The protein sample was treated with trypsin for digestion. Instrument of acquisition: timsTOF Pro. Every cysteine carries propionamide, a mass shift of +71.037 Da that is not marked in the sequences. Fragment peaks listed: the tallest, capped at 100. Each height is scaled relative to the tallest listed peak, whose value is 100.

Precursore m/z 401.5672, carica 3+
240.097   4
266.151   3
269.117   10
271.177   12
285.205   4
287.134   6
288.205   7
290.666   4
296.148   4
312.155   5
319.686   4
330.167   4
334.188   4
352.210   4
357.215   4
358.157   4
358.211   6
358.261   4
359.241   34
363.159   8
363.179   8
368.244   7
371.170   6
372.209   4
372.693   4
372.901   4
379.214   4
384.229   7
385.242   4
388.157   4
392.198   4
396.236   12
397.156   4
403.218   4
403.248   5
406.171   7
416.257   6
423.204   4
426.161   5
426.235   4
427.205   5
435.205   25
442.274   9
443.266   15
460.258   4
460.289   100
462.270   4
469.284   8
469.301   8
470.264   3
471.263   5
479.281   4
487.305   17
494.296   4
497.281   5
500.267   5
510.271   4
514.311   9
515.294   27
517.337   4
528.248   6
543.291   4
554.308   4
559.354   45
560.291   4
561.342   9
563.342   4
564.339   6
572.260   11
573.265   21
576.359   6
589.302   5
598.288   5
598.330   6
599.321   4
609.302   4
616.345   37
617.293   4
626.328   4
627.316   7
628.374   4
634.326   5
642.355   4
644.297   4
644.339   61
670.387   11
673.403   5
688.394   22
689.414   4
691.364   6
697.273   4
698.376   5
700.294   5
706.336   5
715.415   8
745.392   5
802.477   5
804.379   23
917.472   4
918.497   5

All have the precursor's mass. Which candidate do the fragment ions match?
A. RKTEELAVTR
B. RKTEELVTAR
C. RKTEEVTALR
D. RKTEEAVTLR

C, which is RKTEEVTALR. Count of matched b and y ions: 7 for A, 8 for B, 10 for C and 7 for D.

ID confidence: secure
Fragment assignments:
y2-NH3 271.177
b2 285.205
y2 288.205
internal EVT-H2O 312.155
internal EVT 330.167
a3 358.261
y3 359.241
b3-H2O 368.244
b6++ 372.209
y4-H2O 442.274
y4-NH3 443.266
y4 460.289
b4-H2O 497.281
b4 515.294
y5 559.354
a5 616.345
b5-H2O 626.328
b5-NH3 627.316
b5 644.339
y6-H2O 670.387
y6 688.394
y8 918.497